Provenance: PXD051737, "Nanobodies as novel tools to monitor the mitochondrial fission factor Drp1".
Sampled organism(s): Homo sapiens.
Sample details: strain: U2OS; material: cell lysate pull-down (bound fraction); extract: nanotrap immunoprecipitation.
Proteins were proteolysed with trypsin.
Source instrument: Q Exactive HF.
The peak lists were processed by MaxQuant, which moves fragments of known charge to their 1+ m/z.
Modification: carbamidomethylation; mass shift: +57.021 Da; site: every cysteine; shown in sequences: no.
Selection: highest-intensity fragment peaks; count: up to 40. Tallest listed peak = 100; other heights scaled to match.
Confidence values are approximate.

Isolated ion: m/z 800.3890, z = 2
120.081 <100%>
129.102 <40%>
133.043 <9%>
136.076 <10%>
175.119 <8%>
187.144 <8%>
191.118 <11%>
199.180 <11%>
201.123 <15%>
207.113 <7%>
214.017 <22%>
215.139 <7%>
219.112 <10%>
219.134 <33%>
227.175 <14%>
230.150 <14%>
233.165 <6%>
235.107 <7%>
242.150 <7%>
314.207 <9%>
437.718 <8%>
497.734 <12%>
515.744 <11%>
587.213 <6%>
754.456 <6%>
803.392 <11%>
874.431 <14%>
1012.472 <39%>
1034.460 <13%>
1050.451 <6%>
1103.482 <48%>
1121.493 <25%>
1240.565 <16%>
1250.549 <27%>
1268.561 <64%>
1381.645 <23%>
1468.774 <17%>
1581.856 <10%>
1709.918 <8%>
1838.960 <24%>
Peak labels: {"immonium F": 120.081, "b11": 1268.561, "b10-H2O": 1103.482, "y2": 219.134, "b11-H2O": 1250.549, "b10": 1121.493, "b12": 1381.645, "a11": 1240.565, "y2-H2O": 201.123, "b8": 874.431, "int(TK)": 230.150, "int(IL)": 227.175, "b9": 1034.460, "a2": 191.118, "int(IL-CO)": 199.180, "b7": 803.392, "b2": 219.112, "immonium C(cam)": 133.043, "y3-H2O": 314.207, "b8(2+)": 437.718, "int(SF-CO)": 207.113, "int(SF)": 235.107, "int(PEEAC)": 587.213}
Rank 1: AFTKPEEACSFILS
Confidence: 99%
Next best: none
Explained intensity: 67%
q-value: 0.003
From protein: Trifunctional purine biosynthetic protein adenosine-3 (GART, P22102)
Species: Homo sapiens
Precursor neutral mass: 1598.763 Da
Stretches of unproven order: A1-F2, T3-E7, L13-S14